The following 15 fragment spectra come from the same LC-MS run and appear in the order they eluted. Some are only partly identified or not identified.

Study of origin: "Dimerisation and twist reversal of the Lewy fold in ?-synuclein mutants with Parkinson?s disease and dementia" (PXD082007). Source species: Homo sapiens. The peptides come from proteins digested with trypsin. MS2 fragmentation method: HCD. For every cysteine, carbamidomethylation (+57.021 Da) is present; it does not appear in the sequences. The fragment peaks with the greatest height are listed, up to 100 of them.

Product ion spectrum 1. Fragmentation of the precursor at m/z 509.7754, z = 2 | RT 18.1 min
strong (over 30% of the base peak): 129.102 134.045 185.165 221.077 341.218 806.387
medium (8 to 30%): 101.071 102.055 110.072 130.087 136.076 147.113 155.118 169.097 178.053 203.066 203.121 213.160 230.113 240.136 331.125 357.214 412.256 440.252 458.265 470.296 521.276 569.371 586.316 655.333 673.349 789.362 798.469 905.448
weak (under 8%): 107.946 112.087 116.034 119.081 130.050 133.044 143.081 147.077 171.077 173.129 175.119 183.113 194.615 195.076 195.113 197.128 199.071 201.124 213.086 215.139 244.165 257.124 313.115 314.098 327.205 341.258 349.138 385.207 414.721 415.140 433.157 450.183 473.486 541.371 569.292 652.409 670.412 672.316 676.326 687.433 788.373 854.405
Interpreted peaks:
mz,ion
134.05,y1 +D
221.08,y2 +S
349.14,y3 +Q
450.18,y4 +T
806.39,y7 +KEV
905.45,y8 +V
213.16,b2 +IV
341.26,b3 +K
470.30,b4 +E
569.37,b5 +V
670.41,b6 +T
798.47,b7 +Q
116.03,y1-H2O
203.07,y2-H2O
331.13,y3-H2O
433.16,y4-NH3
788.37,y7-H2O
789.36,y7-NH3
652.41,b6-H2O
185.17,a2
541.37,a5
173.13,int(VT-CO)
183.11,int(VT-H2O)
201.12,int(VT)
230.11,int(TQ)
357.21,int(VKE)
101.07,Q immonium
102.06,E immonium
ID: IVKEVTQSD
Chance of being right: 0.99

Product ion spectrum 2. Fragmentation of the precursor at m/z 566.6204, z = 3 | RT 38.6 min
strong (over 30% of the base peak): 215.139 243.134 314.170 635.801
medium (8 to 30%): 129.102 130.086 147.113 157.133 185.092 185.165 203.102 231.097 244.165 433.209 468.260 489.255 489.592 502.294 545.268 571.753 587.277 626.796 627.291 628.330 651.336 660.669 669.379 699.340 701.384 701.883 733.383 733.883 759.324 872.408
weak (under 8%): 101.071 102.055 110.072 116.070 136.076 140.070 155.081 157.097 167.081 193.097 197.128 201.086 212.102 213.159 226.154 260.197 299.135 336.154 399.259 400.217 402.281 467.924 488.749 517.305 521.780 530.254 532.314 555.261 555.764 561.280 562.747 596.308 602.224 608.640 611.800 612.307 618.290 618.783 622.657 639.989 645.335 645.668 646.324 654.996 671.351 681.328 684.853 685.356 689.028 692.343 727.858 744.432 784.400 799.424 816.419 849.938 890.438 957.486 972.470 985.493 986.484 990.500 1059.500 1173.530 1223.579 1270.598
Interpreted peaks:
mz,ion
147.11,y1 +K
669.38,y5
784.40,y6 +D
972.47,y8 +GM
1059.50,y9 +S
530.25,y9++
587.28,y10++ +N
1270.60,y11 +P
635.80,y11++
692.34,y12++ +I
727.86,y13++ +A
243.13,b2 +LE
314.17,b3 +A
129.10,y1-H2O
130.09,y1-NH3
626.80,y11-H2O++
627.29,y11-NH3++
215.14,a2
299.14,int(PNS)
602.22,int(PNSGMD)
101.07,Q immonium
102.06,E immonium
110.07,H immonium
ID: LEAIPNSGMDHTQRK as its M+1 isotope
Chance of being right: 0.99

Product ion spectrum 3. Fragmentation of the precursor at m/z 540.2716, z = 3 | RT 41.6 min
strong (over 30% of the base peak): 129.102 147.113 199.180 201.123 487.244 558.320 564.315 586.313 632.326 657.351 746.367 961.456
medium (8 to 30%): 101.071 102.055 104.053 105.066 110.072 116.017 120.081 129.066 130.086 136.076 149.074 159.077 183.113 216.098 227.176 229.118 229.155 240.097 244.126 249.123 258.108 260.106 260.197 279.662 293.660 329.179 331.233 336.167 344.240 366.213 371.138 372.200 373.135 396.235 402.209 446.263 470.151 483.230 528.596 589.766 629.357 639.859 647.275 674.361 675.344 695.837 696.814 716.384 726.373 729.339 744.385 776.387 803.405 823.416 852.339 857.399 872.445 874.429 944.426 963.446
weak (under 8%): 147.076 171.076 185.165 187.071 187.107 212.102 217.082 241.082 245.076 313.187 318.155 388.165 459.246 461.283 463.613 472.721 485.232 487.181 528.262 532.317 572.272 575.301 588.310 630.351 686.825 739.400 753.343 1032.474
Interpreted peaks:
mz,ion
147.11,y1 +K
260.20,y2 +I
331.23,y3 +A
446.26,y4 +D
575.30,y5 +E
632.33,y6 +G
746.37,y7 +N
874.43,y8 +Q
961.46,y9 +S
487.24,b4
244.13,b4++
586.31,b5 +V
293.66,b5++
657.35,b6 +A
329.18,b6++
744.39,b7 +S
872.45,b8 +Q
129.10,y1-H2O
130.09,y1-NH3
729.34,y7-NH3
857.40,y8-NH3
944.43,y9-NH3
472.72,y9-NH3++
726.37,b7-H2O
485.23,b9-NH3++
459.25,a4
558.32,a5
629.36,a6
716.38,a7
373.14,int(GEDA)
388.17,int(GCVA)
101.07,Q immonium
102.06,E immonium
ID: RLGCVASQNGEDAIK as its M+1 isotope
Chance of being right: 0.99

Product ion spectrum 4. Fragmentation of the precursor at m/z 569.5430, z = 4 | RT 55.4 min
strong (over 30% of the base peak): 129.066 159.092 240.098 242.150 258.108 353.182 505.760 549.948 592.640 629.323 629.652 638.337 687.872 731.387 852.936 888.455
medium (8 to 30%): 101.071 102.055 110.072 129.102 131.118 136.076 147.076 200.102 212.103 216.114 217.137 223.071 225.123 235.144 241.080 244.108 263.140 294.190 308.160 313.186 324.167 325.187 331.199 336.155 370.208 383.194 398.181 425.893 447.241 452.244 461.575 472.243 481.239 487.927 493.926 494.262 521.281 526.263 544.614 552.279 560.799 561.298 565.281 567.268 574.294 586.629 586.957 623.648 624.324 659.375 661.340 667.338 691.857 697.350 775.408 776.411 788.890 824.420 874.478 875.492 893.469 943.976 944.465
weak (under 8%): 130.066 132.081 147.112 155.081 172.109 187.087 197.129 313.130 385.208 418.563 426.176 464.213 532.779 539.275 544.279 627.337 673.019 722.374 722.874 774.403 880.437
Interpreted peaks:
mz,ion
147.11,y1 +K
294.19,y4++ +RQR
521.28,y9++
638.34,y11++ +HP
425.89,y11+++
687.87,y12++ +V
731.39,y13++ +S
487.93,y13+++
824.42,y14++ +W
549.95,y14+++
852.94,y15++ +G
888.46,y16++ +A
592.64,y16+++
673.02,y18+++ +LQ
258.11,b2 +EQ
129.10,y1-H2O
560.80,y10-H2O++
561.30,y10-NH3++
722.37,y13-H2O++
722.87,y13-NH3++
943.98,y17-NH3++
240.10,b2-H2O
241.08,b2-NH3
353.18,b3-H2O
481.24,b4-H2O
552.28,b5-H2O
102.06,a1
129.07,int(AG)
155.08,int(PG)
172.11,int(QA-CO)
200.10,int(QA)
212.10,int(PGG)
216.11,int(GW-CO)
242.15,int(QL)
244.11,int(GW)
313.19,int(LQA)
324.17,int(SVH)
370.21,int(QLQ)
101.07,Q immonium
110.07,H immonium
159.09,W immonium
ID: EQLQAGWSVHPGGQPDRQRK as its M+1 isotope
Chance of being right: 0.99

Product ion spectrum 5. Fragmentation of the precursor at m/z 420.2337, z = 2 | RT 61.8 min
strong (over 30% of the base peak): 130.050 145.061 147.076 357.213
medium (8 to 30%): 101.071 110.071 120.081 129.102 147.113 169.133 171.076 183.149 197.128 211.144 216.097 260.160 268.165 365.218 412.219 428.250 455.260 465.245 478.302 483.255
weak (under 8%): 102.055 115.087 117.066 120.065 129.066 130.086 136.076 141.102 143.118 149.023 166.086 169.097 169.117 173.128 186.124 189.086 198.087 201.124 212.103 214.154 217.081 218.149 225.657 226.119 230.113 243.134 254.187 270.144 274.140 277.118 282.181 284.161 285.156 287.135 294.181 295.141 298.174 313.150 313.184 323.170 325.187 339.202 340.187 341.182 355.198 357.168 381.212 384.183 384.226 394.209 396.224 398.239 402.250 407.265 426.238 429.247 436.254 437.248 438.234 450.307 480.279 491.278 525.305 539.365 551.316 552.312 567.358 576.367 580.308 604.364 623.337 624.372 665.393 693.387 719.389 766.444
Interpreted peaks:
mz,ion
147.08,y1 +Q
260.16,y2 +L
357.21,y3 +P
428.25,y4 +A
624.37,y6 +PV
145.06,b2 +SG
216.10,b3 +A
313.15,b4 +P
412.22,b5 +V
483.26,b6 +A
580.31,b7 +P
693.39,b8 +L
129.07,y1-H2O
130.05,y1-NH3
243.13,y2-NH3
339.20,y3-H2O
340.19,y3-NH3
198.09,b3-H2O
295.14,b4-H2O
394.21,b5-H2O
465.25,b6-H2O
117.07,a2
285.16,a4
384.23,a5
455.26,a6
552.31,a7
665.39,a8
141.10,int(AP-CO)
169.10,int(AP)
169.13,int(PV-CO)
183.15,int(PL-CO)
197.13,int(PV)
211.14,int(PL)
226.12,int(GAP)
268.17,int(APV)
282.18,int(APL)
325.19,int(GAPV)
365.22,int(PVAP)
478.30,int(PVAPL)
101.07,Q immonium
ID: SGAPVAPLQ
Chance of being right: 0.99

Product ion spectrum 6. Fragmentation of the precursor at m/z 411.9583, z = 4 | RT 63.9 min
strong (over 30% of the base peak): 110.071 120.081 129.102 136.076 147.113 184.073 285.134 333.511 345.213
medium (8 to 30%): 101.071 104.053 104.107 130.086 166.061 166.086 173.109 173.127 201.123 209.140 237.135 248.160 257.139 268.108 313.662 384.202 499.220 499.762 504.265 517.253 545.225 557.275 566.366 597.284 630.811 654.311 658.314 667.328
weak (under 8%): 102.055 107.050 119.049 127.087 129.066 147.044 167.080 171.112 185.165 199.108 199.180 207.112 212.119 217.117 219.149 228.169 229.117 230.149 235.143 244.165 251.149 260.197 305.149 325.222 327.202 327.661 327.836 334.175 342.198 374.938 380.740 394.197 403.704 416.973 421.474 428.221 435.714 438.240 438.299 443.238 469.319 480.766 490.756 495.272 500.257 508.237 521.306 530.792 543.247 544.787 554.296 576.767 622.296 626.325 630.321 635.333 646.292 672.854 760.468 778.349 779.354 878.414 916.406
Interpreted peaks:
mz,ion
147.11,y1 +K
248.16,y2 +T
345.21,y3 +P
173.11,y3++
499.76,y8++
333.51,y8+++
557.28,y9++ +D
630.81,y10++ +F
374.94,y12++++ +HV
285.13,b2 +FH
384.20,b3 +V
646.29,b5 +FD
129.10,y1-H2O
130.09,y1-NH3
230.15,y2-H2O
327.20,y3-H2O
490.76,y8-H2O++
622.30,y10-NH3++
916.41,b7-NH3
257.14,a2
171.11,int(PT-CO)
199.11,int(PT)
209.14,int(HV-CO)
237.14,int(HV)
517.25,int(MRTQ)
101.07,Q immonium
104.05,M immonium
110.07,H immonium
120.08,F immonium
ID: FHVFDMRTQHPTK as its M+1 isotope
Chance of being right: 0.99

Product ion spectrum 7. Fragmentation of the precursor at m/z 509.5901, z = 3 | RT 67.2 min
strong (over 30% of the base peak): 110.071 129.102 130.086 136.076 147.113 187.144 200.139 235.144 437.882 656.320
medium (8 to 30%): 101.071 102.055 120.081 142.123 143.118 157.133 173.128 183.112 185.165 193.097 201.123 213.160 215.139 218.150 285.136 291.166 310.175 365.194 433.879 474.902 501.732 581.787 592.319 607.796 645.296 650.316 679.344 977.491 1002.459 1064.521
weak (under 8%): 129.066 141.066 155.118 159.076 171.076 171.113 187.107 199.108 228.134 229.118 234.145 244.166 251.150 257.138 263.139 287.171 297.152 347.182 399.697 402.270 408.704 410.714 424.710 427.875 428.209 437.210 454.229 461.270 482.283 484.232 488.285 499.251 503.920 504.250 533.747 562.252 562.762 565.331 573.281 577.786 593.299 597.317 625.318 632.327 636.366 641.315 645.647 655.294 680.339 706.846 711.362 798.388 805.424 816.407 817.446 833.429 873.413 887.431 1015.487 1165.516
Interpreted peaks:
mz,ion
147.11,y1 +K
234.15,y2 +S
291.17,y3 +G
461.27,y5 +GL
592.32,y6 +M
679.34,y7 +S
816.41,y8 +H
408.70,y8++
887.43,y9 +A
1015.49,y10 +Q
581.79,y11++ +F
650.32,y12++ +H
433.88,y12+++
228.13,b2 +NL
365.19,b3 +H
711.36,b6 +FQA
424.71,b7++ +H
533.75,b9++ +SM
562.25,b10++ +G
129.10,y1-H2O
130.09,y1-NH3
798.39,y8-H2O
399.70,y8-H2O++
499.25,y10-H2O++
573.28,y11-NH3++
641.32,y12-H2O++
347.18,b3-H2O
200.14,a2
503.92,precursor-NH3+++
484.23,int(HFQA)
101.07,Q immonium
110.07,H immonium
120.08,F immonium
504.25,precursor-NH3+++ 13C
ID: NLHFQAHSMGLGSK
Chance of being right: 0.99

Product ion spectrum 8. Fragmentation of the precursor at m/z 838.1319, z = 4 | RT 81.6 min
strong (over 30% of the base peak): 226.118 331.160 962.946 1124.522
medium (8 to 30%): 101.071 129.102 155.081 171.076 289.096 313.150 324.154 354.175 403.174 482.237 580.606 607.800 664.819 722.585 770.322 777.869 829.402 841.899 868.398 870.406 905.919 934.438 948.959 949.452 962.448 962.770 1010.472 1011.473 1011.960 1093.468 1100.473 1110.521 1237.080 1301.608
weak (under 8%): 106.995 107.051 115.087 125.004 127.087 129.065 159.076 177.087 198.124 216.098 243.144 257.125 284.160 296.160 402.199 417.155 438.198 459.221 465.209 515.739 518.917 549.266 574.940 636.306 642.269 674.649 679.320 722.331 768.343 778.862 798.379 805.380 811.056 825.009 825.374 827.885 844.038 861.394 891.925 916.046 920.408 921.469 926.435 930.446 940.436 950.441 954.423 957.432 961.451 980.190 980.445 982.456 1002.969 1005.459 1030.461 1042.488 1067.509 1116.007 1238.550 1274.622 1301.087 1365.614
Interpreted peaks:
mz,ion
177.09,y2 +AS
331.16,y4 +PG
459.22,y5 +Q
1100.47,y10
403.17,b3 +RMD
1030.46,b8
515.74,b8++
607.80,b10++ +LA
636.31,b11++ +G
664.82,b12++ +G
777.87,b14++ +PE
518.92,b14+++
841.90,b15++ +Q
870.41,b16++ +G
580.61,b16+++
905.92,b17++ +A
934.44,b18++ +G
962.95,b19++ +G
1011.47,b20++ +P
674.65,b20+++
1124.52,b22++ +PE
1237.08,b24++ +PQ
159.08,y2-H2O
216.10,y3-H2O
313.15,y4-H2O
642.27,b5-H2O
861.39,b16-H2O++
954.42,b19-NH3++
1002.97,b20-NH3++
1116.01,b22-NH3++
127.09,int(GP-CO)
129.07,int(AG)
155.08,int(GP)
198.12,int(PQ-CO)
226.12,int(PQ)
257.13,int(QQ)
289.10,int(QC)
324.15,int(PPE)
354.18,int(PQQ)
417.16,int(QQC)
482.24,int(PQQQ)
549.27,int(PPEPQ)
770.32,int(PQQQCQ)
101.07,Q immonium
ID: RMDEQRVDLAGGPEQGAGGPPEPQQQCQPGAS as its M+2 isotope
Chance of being right: 0.90

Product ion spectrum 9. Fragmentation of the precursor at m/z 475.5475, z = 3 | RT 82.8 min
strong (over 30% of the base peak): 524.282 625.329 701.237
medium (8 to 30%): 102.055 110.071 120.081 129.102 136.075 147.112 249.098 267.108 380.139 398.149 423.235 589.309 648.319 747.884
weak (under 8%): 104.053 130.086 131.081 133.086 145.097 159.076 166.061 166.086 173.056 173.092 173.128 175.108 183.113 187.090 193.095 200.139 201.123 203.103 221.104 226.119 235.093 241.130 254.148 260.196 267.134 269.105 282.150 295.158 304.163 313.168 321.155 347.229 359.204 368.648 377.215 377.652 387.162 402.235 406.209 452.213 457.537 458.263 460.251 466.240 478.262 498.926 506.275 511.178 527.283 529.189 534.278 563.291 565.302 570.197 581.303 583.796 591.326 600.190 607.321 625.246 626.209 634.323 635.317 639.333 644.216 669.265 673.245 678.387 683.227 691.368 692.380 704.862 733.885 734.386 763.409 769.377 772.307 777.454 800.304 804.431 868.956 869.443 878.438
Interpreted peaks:
mz,ion
166.09,y1 +F
267.13,y2 +T
423.24,y3 +R
524.28,y4 +T
625.33,y5 +T
313.17,y5++
267.11,b2 +EH
398.15,b3 +M
529.19,b4 +M
644.22,b5 +D
701.24,b6 +G
800.30,b7 +V
406.21,y3-NH3
506.28,y4-H2O
607.32,y5-H2O
304.16,y5-H2O++
763.41,y7-H2O
878.44,y8-H2O
249.10,b2-H2O
380.14,b3-H2O
511.18,b4-H2O
626.21,b5-H2O
683.23,b6-H2O
102.06,a1
673.25,a6
772.31,a7
173.06,int(DG)
173.13,int(VT-CO)
175.11,int(TT-CO)
183.11,int(VT-H2O)
201.12,int(VT)
203.10,int(TT)
269.11,int(HM)
359.20,int(TTR)
460.25,int(TTRT)
104.05,M immonium
110.07,H immonium
120.08,F immonium
ID: EHMMDGVTTRTF
Chance of being right: 0.99

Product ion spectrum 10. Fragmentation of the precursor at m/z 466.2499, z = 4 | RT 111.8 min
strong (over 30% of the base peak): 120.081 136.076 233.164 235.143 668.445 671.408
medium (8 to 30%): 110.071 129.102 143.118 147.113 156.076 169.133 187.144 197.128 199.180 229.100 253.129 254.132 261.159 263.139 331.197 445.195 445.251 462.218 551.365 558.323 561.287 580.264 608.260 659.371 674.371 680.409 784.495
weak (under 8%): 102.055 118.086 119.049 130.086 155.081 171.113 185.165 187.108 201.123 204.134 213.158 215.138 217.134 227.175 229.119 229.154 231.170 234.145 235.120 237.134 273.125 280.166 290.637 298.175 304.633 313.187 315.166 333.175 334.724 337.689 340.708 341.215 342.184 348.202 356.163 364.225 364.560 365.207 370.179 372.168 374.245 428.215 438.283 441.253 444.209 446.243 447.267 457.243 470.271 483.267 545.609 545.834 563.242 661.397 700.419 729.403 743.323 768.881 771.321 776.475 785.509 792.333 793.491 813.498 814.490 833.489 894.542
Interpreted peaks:
mz,ion
147.11,y1 +K
234.15,y2 +S
470.27,y4 +HV
680.41,y6 +PL
340.71,y6++
793.49,y7 +I
894.54,y8 +T
545.83,y10++ +PV
364.23,y10+++
445.20,b3 +CRQ
608.26,b4 +Y
304.63,b4++
771.32,b5 +Y
129.10,y1-H2O
130.09,y1-NH3
580.26,a4
743.32,a5
280.17,int(PVT-H2O)
298.18,int(PVT)
348.20,int(PLH)
110.07,H immonium
136.08,Y immonium
364.56,y10+++ 13C
ID: CRQYYPVTIPLHVSK as its M+1 isotope
Chance of being right: 0.95

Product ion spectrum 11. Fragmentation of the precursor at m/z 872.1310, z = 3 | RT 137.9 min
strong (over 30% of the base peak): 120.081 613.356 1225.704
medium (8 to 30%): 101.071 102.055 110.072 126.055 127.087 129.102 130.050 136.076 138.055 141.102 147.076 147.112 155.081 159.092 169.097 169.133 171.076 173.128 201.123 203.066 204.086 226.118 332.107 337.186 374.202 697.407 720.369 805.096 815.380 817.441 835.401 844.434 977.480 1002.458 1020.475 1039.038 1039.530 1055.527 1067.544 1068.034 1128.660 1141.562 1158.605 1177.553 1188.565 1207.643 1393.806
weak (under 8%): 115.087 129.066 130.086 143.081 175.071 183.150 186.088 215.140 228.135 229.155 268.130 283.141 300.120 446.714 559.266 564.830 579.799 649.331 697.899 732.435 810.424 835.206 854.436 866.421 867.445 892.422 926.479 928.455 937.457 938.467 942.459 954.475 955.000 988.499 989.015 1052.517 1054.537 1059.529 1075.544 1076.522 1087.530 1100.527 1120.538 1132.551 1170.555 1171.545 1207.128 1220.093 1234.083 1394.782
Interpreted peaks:
mz,ion
147.11,y1 +K
732.44,y6
1128.66,y9 +PWI
564.83,y9++
1225.70,y10 +P
613.36,y10++
1393.81,y12 +PA
697.41,y12++
1039.04,y20++
1158.61,y23++ +PAA
1207.13,y24++ +P
805.10,y24+++
201.12,b2 +SL
129.10,y1-H2O
130.09,y1-NH3
173.13,a2
226.12,int(PGA)
283.14,int(GQP)
337.19,int(PPAA)
101.07,Q immonium
159.09,W immonium
ID: SLPPAATGPGADGQPAPPWITVTRQK as its M+1 isotope
Chance of being right: 0.90

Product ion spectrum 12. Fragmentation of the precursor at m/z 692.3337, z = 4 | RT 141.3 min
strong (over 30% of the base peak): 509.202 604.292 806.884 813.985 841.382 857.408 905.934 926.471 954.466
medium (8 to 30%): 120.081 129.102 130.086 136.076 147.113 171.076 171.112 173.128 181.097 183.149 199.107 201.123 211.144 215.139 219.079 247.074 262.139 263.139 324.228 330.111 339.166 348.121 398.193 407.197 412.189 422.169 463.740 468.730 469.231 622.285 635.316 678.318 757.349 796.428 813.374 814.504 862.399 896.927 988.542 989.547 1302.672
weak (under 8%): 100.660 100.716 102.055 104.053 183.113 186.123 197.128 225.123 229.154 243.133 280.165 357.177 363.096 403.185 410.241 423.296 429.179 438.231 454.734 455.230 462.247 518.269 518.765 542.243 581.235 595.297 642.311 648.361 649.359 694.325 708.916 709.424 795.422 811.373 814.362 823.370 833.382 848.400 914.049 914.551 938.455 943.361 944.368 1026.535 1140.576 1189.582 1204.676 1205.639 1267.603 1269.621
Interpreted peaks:
mz,ion
147.11,y1 +K
262.14,y2 +D
422.17,y3 +C
509.20,y4 +S
622.29,y5 +I
1269.62,y10
635.32,y10++
757.35,y12++ +ED
806.88,y13++ +V
857.41,y14++ +T
905.93,y15++ +P
604.29,y15+++
462.25,b4
678.32,b6 +ES
841.38,b7 +Y
954.47,b8 +I
129.10,y1-H2O
130.09,y1-NH3
848.40,y14-H2O++
896.93,y15-H2O++
823.37,b7-H2O
412.19,b7-H2O++
468.73,b8-H2O++
926.47,a8
171.11,int(PT-CO)
173.13,int(TV-CO)
181.10,int(PT-H2O)
183.11,int(TV-H2O)
183.15,int(IP-CO)
199.11,int(PT)
201.12,int(TV)
211.14,int(IP)
363.10,int(SCD)
542.24,int(PTVED)
102.06,E immonium
120.08,F immonium
136.08,Y immonium
469.23,b8-H2O++ 13C
ID: GTFRESYIPTVEDTYRQVISCDK as its M+2 isotope
Chance of being right: 0.99

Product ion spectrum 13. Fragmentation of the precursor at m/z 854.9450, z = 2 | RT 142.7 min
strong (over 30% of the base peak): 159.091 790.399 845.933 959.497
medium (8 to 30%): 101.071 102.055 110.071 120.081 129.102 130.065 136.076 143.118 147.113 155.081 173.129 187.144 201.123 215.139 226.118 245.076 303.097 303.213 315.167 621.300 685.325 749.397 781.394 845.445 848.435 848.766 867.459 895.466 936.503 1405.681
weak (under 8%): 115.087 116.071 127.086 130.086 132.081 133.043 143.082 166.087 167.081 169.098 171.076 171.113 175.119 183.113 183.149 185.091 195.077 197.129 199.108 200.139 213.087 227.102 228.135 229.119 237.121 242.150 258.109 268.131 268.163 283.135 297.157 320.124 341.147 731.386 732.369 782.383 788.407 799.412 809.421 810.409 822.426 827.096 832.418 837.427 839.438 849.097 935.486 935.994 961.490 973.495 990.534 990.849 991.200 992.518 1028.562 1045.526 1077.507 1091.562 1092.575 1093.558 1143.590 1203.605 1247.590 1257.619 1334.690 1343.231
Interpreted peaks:
mz,ion
147.11,y1 +K
303.21,y2 +R
749.40,y6
201.12,b2 +SI
959.50,b8
1405.68,b12
781.39,b13++ +R
129.10,y1-H2O
130.09,y1-NH3
731.39,y6-H2O
732.37,y6-NH3
183.11,b2-H2O
173.13,a2
845.45,precursor-H2O++
845.93,precursor-NH3++
133.04,C(cam) immonium
ID: SIITRICDLMSDRK as its M+1 isotope
Chance of being right: 0.70

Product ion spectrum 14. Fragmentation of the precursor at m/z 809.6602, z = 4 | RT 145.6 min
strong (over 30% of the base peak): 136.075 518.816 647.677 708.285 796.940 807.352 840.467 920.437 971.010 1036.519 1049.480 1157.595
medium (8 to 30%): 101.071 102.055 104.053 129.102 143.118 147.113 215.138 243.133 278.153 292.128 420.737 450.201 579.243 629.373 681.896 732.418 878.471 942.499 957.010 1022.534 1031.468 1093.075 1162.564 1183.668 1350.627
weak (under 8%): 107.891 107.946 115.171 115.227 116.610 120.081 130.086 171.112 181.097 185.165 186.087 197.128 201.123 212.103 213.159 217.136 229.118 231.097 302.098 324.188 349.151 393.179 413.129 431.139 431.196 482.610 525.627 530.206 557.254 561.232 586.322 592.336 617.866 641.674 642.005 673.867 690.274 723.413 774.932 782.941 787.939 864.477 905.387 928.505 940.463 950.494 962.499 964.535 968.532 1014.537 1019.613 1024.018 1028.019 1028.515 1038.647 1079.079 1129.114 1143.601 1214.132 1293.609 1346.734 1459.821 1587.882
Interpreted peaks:
mz,ion
147.11,y1 +K
278.15,y2 +M
393.18,y3 +D
450.20,y4 +G
579.24,y5 +E
708.29,y6 +E
807.35,y7 +V
920.44,y8 +I
1049.48,y9 +E
1162.56,y10 +I
1293.61,y11 +M
1350.63,y12 +G
213.16,b2 +VI
518.82,b9++
617.87,b11++ +PT
681.90,b12++ +Q
732.42,b13++ +T
796.94,b14++ +E
878.47,b15++ +Y
942.50,b16++ +Q
971.01,b17++ +G
647.68,b17+++
1093.08,b19++ +MI
1157.60,b20++ +E
1214.13,b21++ +I
129.10,y1-H2O
130.09,y1-NH3
561.23,y5-H2O
690.27,y6-H2O
1031.47,y9-H2O
723.41,b13-H2O++
787.94,b14-H2O++
962.50,b17-NH3++
1028.02,b18-NH3++
185.17,a2
186.09,int(QG)
201.12,int(VE-CO)
215.14,int(IE-CO)
229.12,int(VE)
231.10,int(TE)
243.13,int(IE)
292.13,int(YQ)
302.10,int(EGD)
349.15,int(YQG)
431.14,int(EEGD)
431.20,int(GMIE)
557.25,int(PTQTE)
101.07,Q immonium
102.06,E immonium
104.05,M immonium
136.08,Y immonium
1028.52,b18-NH3++ 13C
ID: VIRPLRSVDPTQTEYQGMIEIVEEGDMK as its M+2 isotope
Chance of being right: 0.99

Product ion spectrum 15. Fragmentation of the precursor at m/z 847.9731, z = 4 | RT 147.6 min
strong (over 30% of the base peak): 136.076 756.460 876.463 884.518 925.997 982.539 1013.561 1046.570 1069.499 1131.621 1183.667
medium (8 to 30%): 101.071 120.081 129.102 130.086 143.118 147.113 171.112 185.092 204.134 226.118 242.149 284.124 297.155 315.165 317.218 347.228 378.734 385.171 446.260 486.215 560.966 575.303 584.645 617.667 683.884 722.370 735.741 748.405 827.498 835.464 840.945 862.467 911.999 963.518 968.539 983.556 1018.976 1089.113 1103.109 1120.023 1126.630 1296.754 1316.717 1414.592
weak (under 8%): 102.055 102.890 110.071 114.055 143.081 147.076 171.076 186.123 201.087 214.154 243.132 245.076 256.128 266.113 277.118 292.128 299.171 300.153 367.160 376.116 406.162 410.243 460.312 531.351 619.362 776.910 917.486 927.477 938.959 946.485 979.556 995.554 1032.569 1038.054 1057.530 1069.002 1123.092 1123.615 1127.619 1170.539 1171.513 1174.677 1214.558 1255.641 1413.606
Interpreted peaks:
mz,ion
147.11,y1 +K
347.23,y3 +SI
460.31,y4 +L
531.35,y5 +A
756.46,y7 +PQ
378.73,y7++
827.50,y8 +A
884.52,y9 +G
1013.56,y10 +E
1183.67,y12 +GI
1296.75,y13 +L
968.54,y27+++
242.15,b2 +QI
619.36,b10++
683.88,b11++ +E
748.41,b12++ +E
776.91,b13++ +G
840.95,b14++ +Q
560.97,b14+++
876.46,b15++ +A
584.65,b15+++
926.00,b16++ +V
617.67,b16+++
982.54,b17++ +L
1046.57,b18++ +Q
1103.11,b19++ +L
735.74,b19+++
1131.62,b20++ +G
835.46,b22+++ +IE
1316.72,b24++ +GA
129.10,y1-H2O
130.09,y1-NH3
995.55,y10-H2O
1123.62,y22-H2O++
917.49,b16-NH3++
1038.05,b18-NH3++
101.07,a1
214.15,a2
143.12,int(AV-CO)
171.11,int(AV)
226.12,int(PQ)
243.13,int(LE)
297.16,int(APQ)
299.17,int(QAV)
300.15,int(GIE)
410.24,int(PQAL)
102.06,E immonium
ID: QIRSIRCLPLEEGQAVLQLGIEGAPQALSIK as its M+1 isotope
Chance of being right: 0.98